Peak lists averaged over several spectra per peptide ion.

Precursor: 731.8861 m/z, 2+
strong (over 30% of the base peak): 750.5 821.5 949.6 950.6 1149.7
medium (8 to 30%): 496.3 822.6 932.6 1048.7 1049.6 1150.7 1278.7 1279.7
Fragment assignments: 750.5 is y6+ | 821.5 is y7+ +A | 949.6 is y8+ +Q | 1048.7 is y9+ +V | 1149.7 is y10+ +T | 1278.7 is y11+ +E | 932.6 is y8-NH3+ | 496.3 is b5-H2O+ | 822.6 is y7+ 13C | 950.6 is y8+ 13C | 1049.6 is y9+ 13C | 1150.7 is y10+ 13C | 1279.7 is y11+ 13C
Potential peptides:
- AIETVQANFNTVR (prob. 99%)
Modifications: none; Calculated mass: 1461.7576 Da; Matched intensity: 100%; Bond coverage: 6 of 12; Order not fixed by the main ion series: A1-I2, N8-R13

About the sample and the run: The sample comes from Zea mays. Fragmentation was done with HCD. The fragment scans are low resolution (about ±0.5 m/z).